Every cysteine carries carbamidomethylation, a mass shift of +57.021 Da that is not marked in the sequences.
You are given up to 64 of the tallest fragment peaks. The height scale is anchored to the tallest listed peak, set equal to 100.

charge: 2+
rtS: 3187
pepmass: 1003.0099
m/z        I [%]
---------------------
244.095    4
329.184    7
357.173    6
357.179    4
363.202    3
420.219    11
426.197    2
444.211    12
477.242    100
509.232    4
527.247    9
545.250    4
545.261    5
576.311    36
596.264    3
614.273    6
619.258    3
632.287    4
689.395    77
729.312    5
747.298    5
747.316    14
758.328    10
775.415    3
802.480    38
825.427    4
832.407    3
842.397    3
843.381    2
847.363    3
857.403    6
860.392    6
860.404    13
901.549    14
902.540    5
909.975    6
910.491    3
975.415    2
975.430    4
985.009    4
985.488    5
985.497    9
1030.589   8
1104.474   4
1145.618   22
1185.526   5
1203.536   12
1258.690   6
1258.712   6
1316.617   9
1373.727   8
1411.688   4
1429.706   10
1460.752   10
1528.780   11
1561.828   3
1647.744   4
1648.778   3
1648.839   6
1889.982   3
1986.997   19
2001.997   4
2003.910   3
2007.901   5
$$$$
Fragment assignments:
* 363.202 = y3+ +STR
* 420.219 = y4+ +G
* 477.242 = y5+ +G
* 576.311 = y6+ +V
* 689.395 = y7+ +L
* 802.480 = y8+ +I
* 901.549 = y9+ +V
* 1030.589 = y10+ +E
* 1145.618 = y11+ +D
* 1258.690 = y12+ +I
* 1373.727 = y13+ +D
* 1460.752 = y14+ +S
* 1561.828 = y15+ +T
* 1648.839 = y16+ +S
* 909.975 = y18++ +GL
* 1889.982 = y19+ +A
* 244.095 = b3+ +DAG
* 357.179 = b4+ +L
* 444.211 = b5+ +S
* 545.261 = b6+ +T
* 632.287 = b7+ +S
* 747.316 = b8+ +D
* 860.404 = b9+ +I
* 975.430 = b10+ +D
* 1104.474 = b11+ +E
* 1203.536 = b12+ +V
* 1316.617 = b13+ +I
* 1429.706 = b14+ +L
* 1528.780 = b15+ +V
* 426.197 = b5-H2O+
* 527.247 = b6-H2O+
* 614.273 = b7-H2O+
* 729.312 = b8-H2O+
* 842.397 = b9-H2O+
* 1185.526 = b12-H2O+
* 1411.688 = b14-H2O+
* 329.184 = a4+
* 832.407 = a9+
Sequence: DAGLSTSDIDEVILVGGSTR
Confidence in the match: 0.99
Other possibilities: none
Monoisotopic mass: 2004.0011 Da
Error: +2.1 ppm
Source protein: Chaperone protein DnaK (dnaK, A0A3M7LBM4)
Position in protein: 320-339
Organism: Chryseobacterium nematophagum
Neutral mass: 2004.005 Da
Order not fixed by the main ion series: S18-R20

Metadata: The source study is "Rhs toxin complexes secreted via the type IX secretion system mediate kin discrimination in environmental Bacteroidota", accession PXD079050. Organism of origin: Chryseobacterium nematophagum. Sample conditions: material: culture supernatant (secreted proteins); time: overnight culture; extract: TCA precipitation. Digestion of the proteins employed trypsin. Tandem mass spectra were obtained on timsTOF HT.